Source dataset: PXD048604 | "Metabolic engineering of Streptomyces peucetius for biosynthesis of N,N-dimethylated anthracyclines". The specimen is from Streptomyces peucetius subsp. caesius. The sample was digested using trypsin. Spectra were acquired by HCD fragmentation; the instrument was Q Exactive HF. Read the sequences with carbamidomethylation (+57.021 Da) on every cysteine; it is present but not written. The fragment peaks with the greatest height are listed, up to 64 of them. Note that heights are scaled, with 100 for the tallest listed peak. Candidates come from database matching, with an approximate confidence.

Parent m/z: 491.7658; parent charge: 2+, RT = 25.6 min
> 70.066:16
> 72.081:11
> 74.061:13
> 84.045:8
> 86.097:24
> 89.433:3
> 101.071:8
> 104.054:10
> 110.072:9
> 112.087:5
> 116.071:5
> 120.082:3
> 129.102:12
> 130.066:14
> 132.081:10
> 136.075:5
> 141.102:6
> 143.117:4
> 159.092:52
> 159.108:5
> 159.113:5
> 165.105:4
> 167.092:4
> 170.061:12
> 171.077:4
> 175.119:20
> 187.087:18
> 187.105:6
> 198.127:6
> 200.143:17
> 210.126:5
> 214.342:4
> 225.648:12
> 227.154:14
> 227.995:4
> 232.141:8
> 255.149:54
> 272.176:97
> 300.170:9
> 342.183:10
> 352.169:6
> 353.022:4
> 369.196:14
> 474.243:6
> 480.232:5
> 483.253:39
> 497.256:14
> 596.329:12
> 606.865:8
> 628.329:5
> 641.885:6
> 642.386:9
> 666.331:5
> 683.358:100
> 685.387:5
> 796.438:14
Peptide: WISVQHGR
How sure: firm
Lower-ranked matches: n/a
Formula: C44H67N15O11 | Calculated monoisotopic mass: 981.5144 Da | Explained intensity: 61% | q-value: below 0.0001 | Neutral mass: 981.517 Da
Peak identities: 72.081: imm V | 84.045: imm Q-17 | 86.097: imm L/I | 101.071: imm Q | 110.072: imm H | 112.087: imm R-17 | 159.092: imm W | 159.113: internal SV-28 | 175.119: y1 | 187.105: internal SV | 232.141: y2 | 272.176: a2 | 300.170: b2 | 342.183: y6(2+) | 352.169: y3-17 | 369.196: y3 | 480.232: y4-17 | 483.253: precursor-17(2+) | 497.256: y4 | 596.329: y5 | 666.331: y6-17 | 683.358: y6 | 796.438: y7